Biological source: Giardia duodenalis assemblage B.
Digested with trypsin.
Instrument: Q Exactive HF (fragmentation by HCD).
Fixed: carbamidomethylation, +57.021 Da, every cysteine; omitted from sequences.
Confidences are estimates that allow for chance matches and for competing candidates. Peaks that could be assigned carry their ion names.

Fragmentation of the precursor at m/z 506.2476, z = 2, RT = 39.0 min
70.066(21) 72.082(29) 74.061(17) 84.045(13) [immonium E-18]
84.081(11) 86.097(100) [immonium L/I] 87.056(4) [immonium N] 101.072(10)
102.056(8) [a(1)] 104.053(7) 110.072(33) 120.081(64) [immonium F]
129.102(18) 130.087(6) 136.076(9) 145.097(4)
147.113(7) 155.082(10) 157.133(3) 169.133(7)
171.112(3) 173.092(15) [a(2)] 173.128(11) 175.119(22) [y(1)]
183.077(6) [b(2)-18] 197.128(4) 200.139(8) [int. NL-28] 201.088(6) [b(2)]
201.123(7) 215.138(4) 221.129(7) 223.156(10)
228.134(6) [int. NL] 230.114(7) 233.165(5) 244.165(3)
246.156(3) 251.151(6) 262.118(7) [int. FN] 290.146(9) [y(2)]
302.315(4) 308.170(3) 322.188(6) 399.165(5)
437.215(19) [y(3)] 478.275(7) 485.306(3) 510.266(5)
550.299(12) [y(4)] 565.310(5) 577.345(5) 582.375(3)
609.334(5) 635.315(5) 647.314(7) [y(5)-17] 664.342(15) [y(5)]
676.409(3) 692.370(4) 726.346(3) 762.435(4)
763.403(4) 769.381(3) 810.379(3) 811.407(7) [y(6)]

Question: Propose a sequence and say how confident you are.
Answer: EAFNLFDR
Estimated probability: 99%

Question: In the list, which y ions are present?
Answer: y1, y2, y3, y4, y5 and y6.

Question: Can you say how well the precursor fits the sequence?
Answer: Calc. m/z 506.2483, error -1.5 ppm.

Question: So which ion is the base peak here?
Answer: That's immonium L/I at m/z 86.097, in other words the immonium ion of leucine or isoleucine.

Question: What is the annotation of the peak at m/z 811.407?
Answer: The peak at m/z 811.407 is y(6): the last 6 residues (FNLFDR), charge 1+.